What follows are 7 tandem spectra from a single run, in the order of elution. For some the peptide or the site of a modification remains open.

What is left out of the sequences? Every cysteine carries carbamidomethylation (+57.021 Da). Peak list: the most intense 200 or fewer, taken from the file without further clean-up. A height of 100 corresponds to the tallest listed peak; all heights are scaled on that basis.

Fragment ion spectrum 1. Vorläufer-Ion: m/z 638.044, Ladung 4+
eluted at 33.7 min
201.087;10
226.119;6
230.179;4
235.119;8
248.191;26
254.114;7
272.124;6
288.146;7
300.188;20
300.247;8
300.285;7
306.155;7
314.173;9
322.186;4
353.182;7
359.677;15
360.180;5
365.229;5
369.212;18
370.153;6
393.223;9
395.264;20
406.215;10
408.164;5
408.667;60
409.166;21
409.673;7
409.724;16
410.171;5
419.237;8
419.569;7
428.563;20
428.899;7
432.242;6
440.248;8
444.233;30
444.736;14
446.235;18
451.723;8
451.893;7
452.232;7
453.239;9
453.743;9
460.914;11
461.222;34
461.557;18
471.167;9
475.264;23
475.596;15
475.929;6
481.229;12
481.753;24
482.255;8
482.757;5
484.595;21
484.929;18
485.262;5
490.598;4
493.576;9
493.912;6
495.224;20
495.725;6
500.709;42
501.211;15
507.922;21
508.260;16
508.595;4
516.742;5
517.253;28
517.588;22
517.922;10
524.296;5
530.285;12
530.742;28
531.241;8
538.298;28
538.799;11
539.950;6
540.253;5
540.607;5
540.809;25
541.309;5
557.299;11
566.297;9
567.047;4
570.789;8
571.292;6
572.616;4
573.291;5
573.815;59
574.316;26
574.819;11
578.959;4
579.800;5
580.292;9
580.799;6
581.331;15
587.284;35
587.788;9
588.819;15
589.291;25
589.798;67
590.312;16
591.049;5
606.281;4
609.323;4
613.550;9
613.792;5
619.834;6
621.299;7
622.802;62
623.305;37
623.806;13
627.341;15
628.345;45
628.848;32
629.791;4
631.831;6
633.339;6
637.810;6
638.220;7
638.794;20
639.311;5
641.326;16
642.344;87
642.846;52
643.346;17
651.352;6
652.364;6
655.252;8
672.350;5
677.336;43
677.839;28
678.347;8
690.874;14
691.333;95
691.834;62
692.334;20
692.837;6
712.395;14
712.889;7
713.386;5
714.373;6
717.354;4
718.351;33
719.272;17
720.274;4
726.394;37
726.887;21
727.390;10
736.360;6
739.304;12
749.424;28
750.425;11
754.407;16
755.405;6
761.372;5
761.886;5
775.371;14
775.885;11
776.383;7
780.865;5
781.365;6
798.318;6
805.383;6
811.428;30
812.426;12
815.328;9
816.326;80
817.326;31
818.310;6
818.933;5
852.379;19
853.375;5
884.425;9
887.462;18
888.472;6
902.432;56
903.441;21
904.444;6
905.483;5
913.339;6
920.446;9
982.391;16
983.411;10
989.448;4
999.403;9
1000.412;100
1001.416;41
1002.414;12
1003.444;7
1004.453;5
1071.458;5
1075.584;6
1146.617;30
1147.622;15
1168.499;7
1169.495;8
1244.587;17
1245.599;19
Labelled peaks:
y(2) +PK[+4.0251] 248.191
y(6) 719.272
y(7) +P 816.326
y(7)^2+ 408.667
y(9) +PS 1000.412
y(9)^2+ 500.709
y(11) +PA 1168.499
y(15)^2+ 780.865
b(2) +R[+6.0201]H 300.188
b(6) 739.304
b(6)^2+ 370.153
b(7) +L 852.379
b(8) +H 989.448
b(8)^2+ 495.224
b(9)^2+ +A 530.742
b(10)^2+ +L 587.284
b(11)^2+ +A 622.802
b(12)^2+ +H 691.333
b(12)^3+ 461.222
b(13)^3+ +P 493.576
b(14)^2+ +A 775.371
b(14)^3+ 517.253
y(2)-18 230.179
y(6)-98 621.299
y(7)-98 718.351
y(7)-18 798.318
y(7)-98^2+ 359.677
y(8)-98 805.383
y(9)-98 902.432
y(9)-18 982.391
y(9)-98^2+ 451.723
b(3)-98 369.212
b(4)-98 440.248
b(6)-98 641.326
b(7)-98 754.407
b(8)-98^2+ 446.235
b(9)-98^2+ 481.753
b(10)-98 1075.584
b(10)-98^2+ 538.298
b(11)-98 1146.617
b(11)-98^2+ 573.815
b(11)-18^2+ 613.792
b(12)-98^2+ 642.344
b(13)-98^2+ 690.874
b(14)-98^2+ 726.394
p-98^4+ 613.550
internal HP 235.119
internal AHP 306.155
internal LHA 322.186
internal PAPS 353.182
internal HALA 393.223
internal LAHP 419.237
y(7)-98^2+ 13C 360.180
y(7)^2+ 13C 409.166
b(12)^3+ 13C 461.557
b(9)-98^2+ 13C 482.255
b(9)-98^2+ 13C2 482.757
b(13)^3+ 13C 493.912
b(8)^2+ 13C 495.725
y(9)^2+ 13C 501.211
b(14)^3+ 13C 517.588
b(14)^3+ 13C2 517.922
b(9)^2+ 13C 531.241
b(10)-98^2+ 13C 538.799
b(11)-98^2+ 13C 574.316
b(11)-98^2+ 13C2 574.819
b(10)^2+ 13C 587.788
b(11)^2+ 13C 623.305
b(11)^2+ 13C2 623.806
b(12)-98^2+ 13C 642.846
b(12)-98^2+ 13C2 643.346
b(12)^2+ 13C 691.834
b(12)^2+ 13C2 692.334
b(12)^2+ 13C3 692.837
y(6) 13C 720.274
b(7)-98 13C 755.405
y(15)^2+ 13C 781.365
y(7) 13C 817.326
b(7) 13C 853.375
y(9)-98 13C 903.441
y(9)-98 13C2 904.444
y(9) 13C 1001.416
y(9) 13C2 1002.414
b(11)-98 13C 1147.622
y(11) 13C 1169.495
Sequence: R[+6.0201]HS[+79.9663]ASNLHALAHPAPSPGSCS[+79.9663]PK[+4.0251]
Conf.: fair
Next best: R[+6.0201]HSAS[+79.9663]NLHALAHPAPSPGSCS[+79.9663]PK[+4.0251] (speculative); R[+6.0201]HS[+79.9663]ASNLHALAHPAPSPGS[+79.9663]CSPK[+4.0251] (speculative)

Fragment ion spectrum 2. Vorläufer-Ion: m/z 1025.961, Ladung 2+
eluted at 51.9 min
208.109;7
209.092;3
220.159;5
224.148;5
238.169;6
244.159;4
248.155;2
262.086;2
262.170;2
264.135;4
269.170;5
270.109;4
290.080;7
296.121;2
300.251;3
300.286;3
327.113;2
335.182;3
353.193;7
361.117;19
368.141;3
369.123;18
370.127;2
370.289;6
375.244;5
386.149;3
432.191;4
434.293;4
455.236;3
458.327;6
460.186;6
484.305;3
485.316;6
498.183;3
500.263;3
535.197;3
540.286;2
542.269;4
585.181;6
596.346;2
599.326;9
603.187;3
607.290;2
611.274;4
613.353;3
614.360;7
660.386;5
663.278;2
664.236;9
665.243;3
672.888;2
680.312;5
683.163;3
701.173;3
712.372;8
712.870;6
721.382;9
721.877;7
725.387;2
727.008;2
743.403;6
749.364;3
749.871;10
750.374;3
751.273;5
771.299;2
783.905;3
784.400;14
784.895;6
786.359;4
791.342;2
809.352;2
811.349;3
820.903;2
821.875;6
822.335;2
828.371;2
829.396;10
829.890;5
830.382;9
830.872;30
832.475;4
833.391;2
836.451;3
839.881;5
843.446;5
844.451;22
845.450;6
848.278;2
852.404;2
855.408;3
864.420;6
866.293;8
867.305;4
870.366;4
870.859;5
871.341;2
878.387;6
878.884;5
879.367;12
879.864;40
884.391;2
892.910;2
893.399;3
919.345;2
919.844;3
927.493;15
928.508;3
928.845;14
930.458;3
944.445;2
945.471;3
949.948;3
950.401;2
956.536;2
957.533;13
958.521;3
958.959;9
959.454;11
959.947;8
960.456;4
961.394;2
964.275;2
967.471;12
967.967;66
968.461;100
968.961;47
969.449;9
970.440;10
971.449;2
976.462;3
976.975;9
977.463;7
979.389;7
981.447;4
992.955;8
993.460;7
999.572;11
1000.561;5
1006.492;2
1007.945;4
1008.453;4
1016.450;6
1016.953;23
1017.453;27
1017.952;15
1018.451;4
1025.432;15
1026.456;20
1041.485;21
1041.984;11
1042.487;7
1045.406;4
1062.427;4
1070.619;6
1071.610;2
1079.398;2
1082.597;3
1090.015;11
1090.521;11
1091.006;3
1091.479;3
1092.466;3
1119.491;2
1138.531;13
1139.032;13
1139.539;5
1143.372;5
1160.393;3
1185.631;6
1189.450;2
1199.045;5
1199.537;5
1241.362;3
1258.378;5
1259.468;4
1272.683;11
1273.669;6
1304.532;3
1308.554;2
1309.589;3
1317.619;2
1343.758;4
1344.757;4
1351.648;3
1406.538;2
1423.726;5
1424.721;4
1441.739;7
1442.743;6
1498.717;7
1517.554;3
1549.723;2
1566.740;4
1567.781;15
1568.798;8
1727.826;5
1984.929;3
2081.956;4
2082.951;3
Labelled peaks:
y(2) +SK[+4.0251] 238.169
y(3) +K[+4.0251] 370.289
y(4) +D 485.316
y(5) +E 614.360
y(6) +E 743.403
y(7) +T 844.451
y(8) +I 957.533
y(9) +I 1070.619
y(11) +SD 1272.683
y(14)^2+ +PS[+79.9663]E 833.391
b(3) +QPC 386.149
y(2)-18 220.159
y(5)-18 596.346
y(6)-18 725.387
y(14)-98 1567.781
y(14)-98^2+ 784.400
y(15)-98 1727.826
y(15)-98^2+ 864.420
b(2)-18 208.109
b(2)-17 209.092
b(3)-18 368.141
b(3)-17 369.123
b(8)-17 964.275
b(10)-18 1189.450
p-98^2+ 976.975
p-18^2+ 1016.953
b(3)-17 13C 370.127
y(14)-98^2+ 13C 784.895
y(7) 13C 845.450
p-18^2+ 13C 1017.453
p-18^2+ 13C2 1017.952
p-18^2+ 13C3 1018.451
Sequence: QPCPS[+79.9663]ESDIITEEDK[+4.0251]SK[+4.0251]
Conf.: good
Next best: none in contention

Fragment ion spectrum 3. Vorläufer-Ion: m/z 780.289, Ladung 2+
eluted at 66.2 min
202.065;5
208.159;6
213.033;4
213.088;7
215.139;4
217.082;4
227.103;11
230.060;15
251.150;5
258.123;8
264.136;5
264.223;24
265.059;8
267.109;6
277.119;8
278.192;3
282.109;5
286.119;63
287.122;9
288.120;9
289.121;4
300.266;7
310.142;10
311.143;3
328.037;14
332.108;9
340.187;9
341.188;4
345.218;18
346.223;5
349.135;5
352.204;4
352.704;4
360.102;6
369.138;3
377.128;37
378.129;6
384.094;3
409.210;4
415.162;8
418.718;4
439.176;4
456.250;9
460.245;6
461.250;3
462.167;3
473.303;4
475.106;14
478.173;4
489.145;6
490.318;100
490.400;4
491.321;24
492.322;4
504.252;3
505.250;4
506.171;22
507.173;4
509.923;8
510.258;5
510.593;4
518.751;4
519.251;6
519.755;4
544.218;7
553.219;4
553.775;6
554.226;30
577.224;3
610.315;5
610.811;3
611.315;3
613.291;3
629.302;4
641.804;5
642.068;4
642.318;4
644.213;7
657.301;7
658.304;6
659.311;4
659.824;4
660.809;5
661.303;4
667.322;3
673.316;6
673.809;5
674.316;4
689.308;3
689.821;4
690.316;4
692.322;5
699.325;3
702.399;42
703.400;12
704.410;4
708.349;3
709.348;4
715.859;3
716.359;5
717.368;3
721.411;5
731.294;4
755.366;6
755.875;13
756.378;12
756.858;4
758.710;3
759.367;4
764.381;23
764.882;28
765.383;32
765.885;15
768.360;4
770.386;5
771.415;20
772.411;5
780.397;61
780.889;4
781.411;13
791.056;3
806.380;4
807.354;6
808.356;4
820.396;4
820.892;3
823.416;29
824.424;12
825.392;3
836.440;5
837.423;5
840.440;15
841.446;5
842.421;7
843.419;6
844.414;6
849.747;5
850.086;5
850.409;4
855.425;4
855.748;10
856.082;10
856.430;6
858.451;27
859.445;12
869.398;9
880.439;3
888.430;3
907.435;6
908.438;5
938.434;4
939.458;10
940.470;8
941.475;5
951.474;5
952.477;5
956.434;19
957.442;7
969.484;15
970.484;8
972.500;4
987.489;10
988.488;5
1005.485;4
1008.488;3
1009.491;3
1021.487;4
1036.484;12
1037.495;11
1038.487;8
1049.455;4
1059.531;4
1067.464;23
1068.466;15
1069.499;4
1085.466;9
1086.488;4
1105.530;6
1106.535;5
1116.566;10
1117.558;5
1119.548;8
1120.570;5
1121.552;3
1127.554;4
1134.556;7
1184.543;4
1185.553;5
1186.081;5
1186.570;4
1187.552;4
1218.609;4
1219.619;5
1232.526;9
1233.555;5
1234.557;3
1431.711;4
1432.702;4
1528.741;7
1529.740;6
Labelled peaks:
y(2) +LK[+4.0251] 264.223
y(4) +PE 490.318
y(6) +PD 702.399
y(7) +S[+79.9663] 869.398
y(8) +S 956.434
y(9) +E 1085.466
b(2) +S[+79.9663]C 328.037
b(3) +F 475.106
y(7)-98 771.415
y(8)-98 858.451
y(9)-98 987.489
y(9)-18 1067.464
y(10)-98 1134.556
b(2)-98 230.060
b(3)-98 377.128
b(4)-98 506.171
p-98^2+ 731.294
internal PDP 310.142
internal PEL 340.187
internal PDP 13C 311.143
internal PEL 13C 341.188
b(3)-98 13C 378.129
y(4) 13C 491.321
y(4) 13C2 492.322
b(4)-98 13C 507.173
y(6) 13C 703.400
y(7)-98 13C 772.411
y(8) 13C 957.442
y(9)-98 13C 988.488
y(9)-18 13C 1068.466
Sequence: S[+79.9663]CFESS[+79.9663]PDPELK[+4.0251]
Conf.: firm
Next best: none in contention

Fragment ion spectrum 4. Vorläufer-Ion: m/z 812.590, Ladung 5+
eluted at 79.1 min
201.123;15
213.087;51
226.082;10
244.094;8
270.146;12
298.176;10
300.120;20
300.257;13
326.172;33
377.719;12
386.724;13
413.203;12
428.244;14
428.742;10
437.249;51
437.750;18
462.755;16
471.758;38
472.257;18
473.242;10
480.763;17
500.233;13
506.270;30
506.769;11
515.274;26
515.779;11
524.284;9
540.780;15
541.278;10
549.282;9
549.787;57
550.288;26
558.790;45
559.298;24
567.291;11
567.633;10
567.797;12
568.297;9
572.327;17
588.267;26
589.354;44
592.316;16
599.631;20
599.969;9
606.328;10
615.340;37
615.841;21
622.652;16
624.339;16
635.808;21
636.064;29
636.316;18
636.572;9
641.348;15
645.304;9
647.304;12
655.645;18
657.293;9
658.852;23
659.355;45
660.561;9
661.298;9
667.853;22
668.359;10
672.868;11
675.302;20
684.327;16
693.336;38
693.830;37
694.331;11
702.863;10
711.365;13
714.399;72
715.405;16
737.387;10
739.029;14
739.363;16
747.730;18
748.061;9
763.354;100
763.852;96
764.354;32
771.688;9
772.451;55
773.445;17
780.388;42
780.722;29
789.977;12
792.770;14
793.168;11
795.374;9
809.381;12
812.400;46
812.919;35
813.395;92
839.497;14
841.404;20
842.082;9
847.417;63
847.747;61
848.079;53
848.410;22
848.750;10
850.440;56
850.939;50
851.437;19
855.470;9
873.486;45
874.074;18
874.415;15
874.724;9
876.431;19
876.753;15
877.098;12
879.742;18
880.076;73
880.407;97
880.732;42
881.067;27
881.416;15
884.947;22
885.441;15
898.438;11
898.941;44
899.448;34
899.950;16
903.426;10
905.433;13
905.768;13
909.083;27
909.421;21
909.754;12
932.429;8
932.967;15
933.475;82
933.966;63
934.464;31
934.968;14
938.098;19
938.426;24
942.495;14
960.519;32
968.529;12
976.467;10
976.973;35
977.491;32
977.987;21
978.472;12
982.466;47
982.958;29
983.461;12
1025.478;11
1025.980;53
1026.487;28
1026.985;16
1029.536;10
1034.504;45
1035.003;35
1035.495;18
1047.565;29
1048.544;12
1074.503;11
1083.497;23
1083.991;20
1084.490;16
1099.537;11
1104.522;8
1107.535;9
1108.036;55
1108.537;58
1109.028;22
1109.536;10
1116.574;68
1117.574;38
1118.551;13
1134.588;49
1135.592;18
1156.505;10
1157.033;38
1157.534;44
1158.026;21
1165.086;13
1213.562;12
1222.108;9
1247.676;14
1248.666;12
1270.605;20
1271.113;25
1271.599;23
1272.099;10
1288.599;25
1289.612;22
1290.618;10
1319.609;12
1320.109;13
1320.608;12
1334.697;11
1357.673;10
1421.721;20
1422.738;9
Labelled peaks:
y(5) 589.354
y(7) +HI 839.497
y(8) +E 968.529
y(11)^2+ +DK[+4.0251]E 672.868
y(12)^2+ +E 737.387
y(14)^2+ +PE 850.440
y(14)^3+ 567.291
y(16)^2+ +PS[+79.9663] 982.466
y(17)^2+ +S 1025.980
y(17)^3+ 684.327
y(18)^2+ +D 1083.497
y(19)^2+ +F 1157.033
y(19)^3+ 771.688
y(20)^2+ +I 1213.562
y(20)^3+ 809.381
y(22)^2+ +PD 1319.609
y(22)^3+ 880.076
y(23)^3+ +S 909.083
y(24)^3+ +S 938.098
b(5) 572.327
b(6) +S 659.355
b(7) +L 772.451
b(7)^2+ 386.724
b(8) +T 873.486
b(8)^2+ 437.249
b(9) +S 960.519
b(9)^2+ 480.763
b(10) +S 1047.565
b(10)^2+ 524.284
b(11) +S 1134.588
b(11)^2+ 567.797
b(12) +L 1247.676
b(12)^2+ 624.339
b(13) +S 1334.697
b(13)^2+ 667.853
b(14) +S 1421.721
b(14)^2+ 711.365
y(9)-17^2+ 540.780
y(15)-98^2+ 884.947
y(16)-98^2+ 933.475
y(17)-98^2+ 976.973
y(18)-98^2+ 1034.504
y(18)-18^2+ 1074.503
y(19)-98^2+ 1108.036
y(21)-98^2+ 1222.108
y(22)-98^2+ 1270.605
y(24)-98^2+ 1357.673
b(6)-18 641.348
b(7)-18^2+ 377.719
b(8)-18 855.470
b(8)-18^2+ 428.244
b(9)-18 942.495
b(9)-18^2+ 471.758
b(10)-18 1029.536
b(10)-18^2+ 515.274
b(11)-18 1116.574
b(11)-18^2+ 558.790
b(12)-18^2+ 615.340
b(13)-18^2+ 658.852
b(14)-17^2+ 702.863
internal SL 201.123
internal PD 213.087
internal SPD 300.120
internal PDI 326.172
internal SPDI 413.203
internal PDIF 473.242
internal PDIFD 588.267
internal PDIFDS 675.302
b(8)-18^2+ 13C 428.742
b(8)^2+ 13C 437.750
b(9)-18^2+ 13C 472.257
b(10)-18^2+ 13C 515.779
y(9)-17^2+ 13C 541.278
b(11)^2+ 13C 568.297
b(12)-18^2+ 13C 615.841
b(13)^2+ 13C 668.359
y(14)^2+ 13C 850.939
y(14)^2+ 13C2 851.437
y(22)^3+ 13C 880.407
y(15)-98^2+ 13C 885.441
y(23)^3+ 13C 909.421
y(23)^3+ 13C2 909.754
y(24)^3+ 13C 938.426
y(17)^2+ 13C 1026.487
y(17)^2+ 13C2 1026.985
y(18)-98^2+ 13C 1035.003
y(18)^2+ 13C 1083.991
y(18)^2+ 13C2 1084.490
y(19)-98^2+ 13C 1108.537
b(11)-18 13C 1117.574
b(11) 13C 1135.592
y(19)^2+ 13C 1157.534
y(19)^2+ 13C2 1158.026
y(22)-98^2+ 13C 1271.113
y(22)^2+ 13C 1320.109
y(22)^2+ 13C2 1320.608
Sequence: R[+6.0201]PPSQSLTSSSLSSPDIFDSPS[+79.9663]PEEDK[+4.0251]EEHISLAHR[+6.0201]
Conf.: firm
Next best: none in contention

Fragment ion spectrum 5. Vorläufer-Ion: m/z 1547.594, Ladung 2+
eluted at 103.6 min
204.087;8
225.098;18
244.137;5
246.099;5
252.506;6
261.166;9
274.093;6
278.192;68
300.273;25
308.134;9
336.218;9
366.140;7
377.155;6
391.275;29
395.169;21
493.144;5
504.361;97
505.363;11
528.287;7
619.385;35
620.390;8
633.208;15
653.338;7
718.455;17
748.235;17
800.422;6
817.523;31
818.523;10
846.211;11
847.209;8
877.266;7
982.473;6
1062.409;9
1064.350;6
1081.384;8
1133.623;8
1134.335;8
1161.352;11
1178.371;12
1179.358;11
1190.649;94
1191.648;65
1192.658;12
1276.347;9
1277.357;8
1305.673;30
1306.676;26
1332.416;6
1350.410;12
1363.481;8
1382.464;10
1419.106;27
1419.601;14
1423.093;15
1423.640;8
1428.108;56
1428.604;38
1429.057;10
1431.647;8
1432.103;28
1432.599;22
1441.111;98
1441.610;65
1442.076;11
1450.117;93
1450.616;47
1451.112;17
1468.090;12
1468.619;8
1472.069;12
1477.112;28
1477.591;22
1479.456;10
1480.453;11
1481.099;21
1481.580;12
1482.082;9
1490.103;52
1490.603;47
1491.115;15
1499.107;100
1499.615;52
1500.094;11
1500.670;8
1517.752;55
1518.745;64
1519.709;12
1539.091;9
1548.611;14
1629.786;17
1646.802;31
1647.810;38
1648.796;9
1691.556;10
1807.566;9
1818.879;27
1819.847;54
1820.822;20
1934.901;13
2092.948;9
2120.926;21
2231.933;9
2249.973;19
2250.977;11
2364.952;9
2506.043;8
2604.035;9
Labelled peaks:
y(2) +PR[+6.0201] 278.192
y(3) +L 391.275
y(4) +L 504.361
y(5) +D 619.385
y(6) +V 718.455
y(7) +V 817.523
y(10) +SND 1133.623
y(11) +G 1190.649
y(12) +D 1305.673
y(14) +PD 1517.752
y(15) +E 1646.802
b(2) +HS 225.098
b(4) +TS[+79.9663] 493.144
b(7) +GT[+79.9663]D 846.211
b(11) 1276.347
y(2)-17 261.166
y(15)-17 1629.786
y(21)-17 2231.933
b(3)-18 308.134
b(4)-98 395.169
b(6)-98 633.208
b(7)-98 748.235
b(8)-98 877.266
b(11)-98 1178.371
b(13)-98 1350.410
b(14)-98 1479.456
p-17^2+ 1539.091
y(4) 13C 505.363
y(5) 13C 620.390
y(7) 13C 818.523
b(7) 13C 847.209
y(11) 13C 1191.648
y(11) 13C2 1192.658
b(11) 13C 1277.357
y(12) 13C 1306.676
b(14)-98 13C 1480.453
y(14) 13C 1518.745
y(15) 13C 1647.810
Sequence: HSTS[+79.9663]GT[+79.9663]DEGEDGDEPDDGSNDVVDLLPR[+6.0201]
Conf.: fair
Next best: HST[+79.9663]SGT[+79.9663]DEGEDGDEPDDGSNDVVDLLPR[+6.0201] (speculative); HS[+79.9663]TSGT[+79.9663]DEGEDGDEPDDGSNDVVDLLPR[+6.0201] (speculative); HST[+79.9663]S[+79.9663]GTDEGEDGDEPDDGSNDVVDLLPR[+6.0201] (speculative)

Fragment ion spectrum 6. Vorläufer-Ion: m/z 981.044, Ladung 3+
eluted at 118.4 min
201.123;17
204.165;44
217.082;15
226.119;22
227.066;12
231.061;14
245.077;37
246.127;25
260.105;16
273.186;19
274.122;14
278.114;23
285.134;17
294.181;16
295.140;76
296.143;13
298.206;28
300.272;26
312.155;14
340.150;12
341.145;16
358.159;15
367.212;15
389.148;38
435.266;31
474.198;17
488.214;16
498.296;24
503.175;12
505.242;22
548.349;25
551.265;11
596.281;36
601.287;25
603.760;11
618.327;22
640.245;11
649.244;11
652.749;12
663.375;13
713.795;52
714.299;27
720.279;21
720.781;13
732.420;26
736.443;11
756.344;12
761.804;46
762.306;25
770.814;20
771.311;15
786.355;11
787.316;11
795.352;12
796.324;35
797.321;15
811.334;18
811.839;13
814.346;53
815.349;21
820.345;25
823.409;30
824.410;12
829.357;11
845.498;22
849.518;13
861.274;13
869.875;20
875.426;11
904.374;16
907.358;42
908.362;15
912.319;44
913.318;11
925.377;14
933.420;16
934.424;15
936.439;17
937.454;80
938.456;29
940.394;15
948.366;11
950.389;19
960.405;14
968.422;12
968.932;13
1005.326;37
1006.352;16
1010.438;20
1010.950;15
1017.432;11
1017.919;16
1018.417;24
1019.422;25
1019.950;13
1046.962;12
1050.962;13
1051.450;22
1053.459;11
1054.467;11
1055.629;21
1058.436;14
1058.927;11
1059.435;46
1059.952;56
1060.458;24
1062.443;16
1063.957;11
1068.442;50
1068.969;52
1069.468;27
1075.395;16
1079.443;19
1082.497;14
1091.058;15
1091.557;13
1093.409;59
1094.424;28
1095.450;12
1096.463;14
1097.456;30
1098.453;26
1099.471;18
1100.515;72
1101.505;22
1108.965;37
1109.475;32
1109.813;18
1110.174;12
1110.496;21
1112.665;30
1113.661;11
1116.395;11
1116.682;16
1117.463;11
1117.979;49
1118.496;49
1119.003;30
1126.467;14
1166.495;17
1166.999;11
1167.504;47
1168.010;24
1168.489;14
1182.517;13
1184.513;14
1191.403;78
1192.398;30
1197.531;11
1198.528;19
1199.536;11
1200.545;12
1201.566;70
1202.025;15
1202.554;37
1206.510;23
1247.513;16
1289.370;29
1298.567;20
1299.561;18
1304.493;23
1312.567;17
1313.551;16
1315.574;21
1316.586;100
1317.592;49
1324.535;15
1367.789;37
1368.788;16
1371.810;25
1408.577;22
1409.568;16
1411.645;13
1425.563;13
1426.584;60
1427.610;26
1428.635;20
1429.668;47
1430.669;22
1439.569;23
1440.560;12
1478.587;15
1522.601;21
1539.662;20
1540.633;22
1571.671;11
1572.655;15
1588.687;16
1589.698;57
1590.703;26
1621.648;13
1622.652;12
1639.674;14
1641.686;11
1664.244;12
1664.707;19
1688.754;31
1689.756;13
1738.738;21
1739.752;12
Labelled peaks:
y(3) +SEK[+4.0251] 367.212
y(5) +S[+79.9663]D 649.244
y(11) 1289.370
b(2) +ED 245.077
b(3) +L 358.159
b(8) 968.422
b(9) +E 1097.456
b(12) +VDD 1426.584
b(12)^2+ 713.795
b(13) +I 1539.662
y(5)-98 551.265
y(7)-18 861.274
y(9)-98 1005.326
y(9)-98^2+ 503.175
y(11)-98 1191.403
y(12)-98 1304.493
y(12)-98^2+ 652.749
b(2)-18 227.066
b(3)-18 340.150
b(9)-18 1079.443
b(12)-18 1408.577
a(2) 217.082
a(9) 1069.468
b(12)^2+ 13C 714.299
b(9) 13C 1098.453
y(11)-98 13C 1192.398
Sequence: EDLESM[+15.9949]DK[+4.0251]EVDDILGEGS[+79.9663]DDS[+79.9663]DSEK[+4.0251]
Conf.: speculative
Next best: EDLESM[+15.9949]DK[+4.0251]EVDDILGEGSDDS[+79.9663]DS[+79.9663]EK[+4.0251] (speculative); EDLESM[+15.9949]DK[+4.0251]EVDDILGEGS[+79.9663]DDSDS[+79.9663]EK[+4.0251] (speculative)

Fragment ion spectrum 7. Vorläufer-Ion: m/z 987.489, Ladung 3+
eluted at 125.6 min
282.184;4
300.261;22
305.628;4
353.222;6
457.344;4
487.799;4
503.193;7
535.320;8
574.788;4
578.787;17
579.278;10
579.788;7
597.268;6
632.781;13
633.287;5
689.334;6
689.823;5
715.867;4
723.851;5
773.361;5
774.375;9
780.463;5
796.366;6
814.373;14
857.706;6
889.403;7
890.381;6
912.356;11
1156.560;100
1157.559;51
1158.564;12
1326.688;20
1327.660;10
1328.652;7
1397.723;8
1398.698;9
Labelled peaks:
y(7) 774.375
y(8) +D 889.403
y(11) +PGL 1156.560
y(11)^2+ 578.787
y(14) +AGI 1397.723
b(8) 912.356
b(5)-98 503.193
b(8)-98 814.373
internal IPA 282.184
internal PALA 353.222
y(11) 13C 1157.559
y(11) 13C2 1158.564
Sequence: ASQS[+79.9663]M[+15.9949]PTIPALALSVAGIPGLDEANTSPR
Conf.: speculative
Next best: AS[+79.9663]QSM[+15.9949]PTIPALALSVAGIPGLDEANTSPR (speculative); ASQSM[+15.9949]PT[+79.9663]IPALALSVAGIPGLDEANTSPR (speculative)

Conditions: Organism: Homo sapiens. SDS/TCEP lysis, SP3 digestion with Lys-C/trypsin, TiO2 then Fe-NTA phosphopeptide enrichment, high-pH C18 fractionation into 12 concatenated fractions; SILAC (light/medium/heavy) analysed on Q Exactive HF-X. The sample: strain: Jurkat (CD22BBz CAR clone) co-incubated with NALM6; material: cells; time: 15 min co-incubation; extract: phosphopeptides (TiO2 and Fe-NTA enrichment); fraction: high pH fraction 5. The protease used was trypsin. Fragmentation: HCD; instrument: Q Exactive HF-X.